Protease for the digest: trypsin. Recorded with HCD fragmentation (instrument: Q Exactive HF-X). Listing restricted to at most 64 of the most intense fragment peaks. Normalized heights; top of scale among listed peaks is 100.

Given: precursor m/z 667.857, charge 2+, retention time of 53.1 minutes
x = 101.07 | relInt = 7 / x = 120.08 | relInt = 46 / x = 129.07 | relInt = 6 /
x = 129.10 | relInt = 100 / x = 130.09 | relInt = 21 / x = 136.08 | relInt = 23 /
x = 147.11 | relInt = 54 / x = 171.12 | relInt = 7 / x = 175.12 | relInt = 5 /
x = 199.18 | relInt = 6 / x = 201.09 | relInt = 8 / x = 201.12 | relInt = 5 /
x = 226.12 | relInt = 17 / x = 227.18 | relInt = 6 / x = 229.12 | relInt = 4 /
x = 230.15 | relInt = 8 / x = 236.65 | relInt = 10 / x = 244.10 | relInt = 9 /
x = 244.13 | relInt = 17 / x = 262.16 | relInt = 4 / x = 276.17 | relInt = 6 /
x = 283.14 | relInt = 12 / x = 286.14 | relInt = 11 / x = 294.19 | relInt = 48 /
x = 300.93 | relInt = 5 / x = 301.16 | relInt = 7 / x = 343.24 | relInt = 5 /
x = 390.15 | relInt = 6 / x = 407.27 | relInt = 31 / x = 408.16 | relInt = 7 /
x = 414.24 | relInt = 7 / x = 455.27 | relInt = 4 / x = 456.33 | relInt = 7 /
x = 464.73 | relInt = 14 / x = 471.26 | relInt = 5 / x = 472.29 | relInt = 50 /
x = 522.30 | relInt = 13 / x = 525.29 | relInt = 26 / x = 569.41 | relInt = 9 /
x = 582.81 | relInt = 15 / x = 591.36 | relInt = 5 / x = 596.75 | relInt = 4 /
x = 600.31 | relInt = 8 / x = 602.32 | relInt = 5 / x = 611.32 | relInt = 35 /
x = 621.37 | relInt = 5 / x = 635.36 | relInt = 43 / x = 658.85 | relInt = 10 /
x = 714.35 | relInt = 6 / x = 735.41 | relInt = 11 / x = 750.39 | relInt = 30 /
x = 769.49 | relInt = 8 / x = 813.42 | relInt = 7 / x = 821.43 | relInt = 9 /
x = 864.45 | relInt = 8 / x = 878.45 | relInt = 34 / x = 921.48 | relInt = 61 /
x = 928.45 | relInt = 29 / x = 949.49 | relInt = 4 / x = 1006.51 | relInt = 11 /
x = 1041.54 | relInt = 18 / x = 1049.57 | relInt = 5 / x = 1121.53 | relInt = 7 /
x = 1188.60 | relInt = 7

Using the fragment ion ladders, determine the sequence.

The precursor's neutral mass is 1333.699 Da, given m/z 667.857 and charge 2+.

y ladder, starting at 19.018 for water plus a proton, read from the C-terminus:
y1 147.11: +128.09 = K
y2 294.19: +147.08 = F
y3 407.27: +113.08 = L/I
y4 522.30: +115.03 = D
y5 621.37: +99.07 = V
y6 735.41: +114.04 = N
y7 864.45: +129.04 = E
y8 921.48: +57.03 = G
y9 1049.57: +128.09 = K
What is left from the last y ion to MH+: 285.14 = a mass that would fit E + R, or V + W

b ions in order from the N-terminus, measured from a proton (1.007):
b2 171.12: +170.11 = a mass that would fit A + V, or G + L/I
b3 286.14: +115.02 = D
b4 414.24: +128.10 = K
b5 471.26: +57.02 = G
b6 600.31: +129.05 = E
b7 714.35: +114.04 = N
b8 813.42: +99.07 = V
b9 928.45: +115.03 = D
b10 1041.54: +113.09 = L/I
b11 1188.60: +147.06 = F
Delta (MH+ - H2O - last b): 128.10 = K

That gives [170.11]DKGENVDLFK; these steps do not settle the rest. L stands for leucine or isoleucine, which have the same mass.

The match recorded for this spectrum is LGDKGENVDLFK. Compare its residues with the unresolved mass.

170.11 Da is LG, whose residues add up to 170.106.
Whole peptide: calculated 1333.688 Da, measured 1333.699.

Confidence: confident
Ions assigned: [(129.10, "y1-H2O"), (921.48, "y8"), (147.11, "y1"), (294.19, "y2"), (120.08, "Imm-F"), (611.32, "y11^2"), (407.27, "y3"), (928.45, "b9"), (525.29, "y9^2"), (130.09, "y1-NH3"), (1041.54, "b10"), (244.13, "int DK"), (582.81, "y10^2"), (464.73, "b9^2"), (522.30, "y4"), (735.41, "y6"), (286.14, "b3"), (658.85, "precursor-H2O^2"), (244.10, "int EN"), (600.31, "b6"), (864.45, "y7"), (171.12, "b2"), (1188.60, "b11"), (414.24, "b4"), (301.16, "int GDK"), (813.42, "b8"), (276.17, "y2-H2O"), (714.35, "b7"), (1049.57, "y9"), (621.37, "y5"), (471.26, "b5"), (602.32, "y11-H2O^2")]